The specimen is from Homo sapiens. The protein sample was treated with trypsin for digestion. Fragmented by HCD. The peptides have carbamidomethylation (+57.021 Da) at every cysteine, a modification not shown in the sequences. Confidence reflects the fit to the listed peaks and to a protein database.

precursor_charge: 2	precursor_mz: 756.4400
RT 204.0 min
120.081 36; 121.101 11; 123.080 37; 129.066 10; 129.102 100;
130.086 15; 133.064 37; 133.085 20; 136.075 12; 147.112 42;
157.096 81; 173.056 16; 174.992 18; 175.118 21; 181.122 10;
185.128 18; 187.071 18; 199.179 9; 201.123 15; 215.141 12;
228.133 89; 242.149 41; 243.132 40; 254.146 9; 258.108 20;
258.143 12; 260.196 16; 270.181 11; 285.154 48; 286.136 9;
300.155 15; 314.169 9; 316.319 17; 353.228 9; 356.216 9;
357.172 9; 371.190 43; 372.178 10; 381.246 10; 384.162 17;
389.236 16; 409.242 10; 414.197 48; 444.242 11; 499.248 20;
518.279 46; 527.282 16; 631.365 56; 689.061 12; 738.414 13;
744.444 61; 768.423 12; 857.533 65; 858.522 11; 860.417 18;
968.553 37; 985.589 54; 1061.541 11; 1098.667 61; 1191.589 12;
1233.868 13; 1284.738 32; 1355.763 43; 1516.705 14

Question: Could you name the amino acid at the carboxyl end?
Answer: Lysine, written K.

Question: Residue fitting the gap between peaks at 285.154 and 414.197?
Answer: The observed gap, 129.043, agrees with the residue mass of glutamate (E), 129.043.

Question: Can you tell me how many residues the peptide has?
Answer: It contains 13 residues.

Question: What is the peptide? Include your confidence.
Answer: (+43.01)-LAGELQLLLEEIK
Confidence in the match: 90%

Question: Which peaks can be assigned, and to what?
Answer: a1 at 129.102, b2 at 228.133, b1 at 157.096, y7 at 857.533, y6 at 744.444, y9 at 1098.667, y5 at 631.365, y8 at 985.589, b4 at 414.197, b3 at 285.154, y4 at 518.279, y12 at 1355.763, int. ELQ at 371.190, y1 at 147.112, int. LQ at 242.149, int. EL at 243.132, y8-NH3 at 968.553, y11 at 1284.738, int. AGE at 258.108, int. GE at 187.071, y2 at 260.196, y3 at 389.236, b5 at 527.282, y1-NH3 at 130.086, int. GEL at 300.155, b7 at 768.423, int. AG at 129.066, int. LEE at 372.178, int. LLE at 356.216

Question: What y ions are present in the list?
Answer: y1, y2, y3, y4, y5, y6, y7, y8, y9, y11 and y12.

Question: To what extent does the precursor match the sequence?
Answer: The error is +3.2 ppm, given a calculated m/z of 756.4376.

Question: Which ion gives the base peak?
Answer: The ion observed at m/z 129.102 is a1. It represents the first residue (L), charge 1+, minus CO.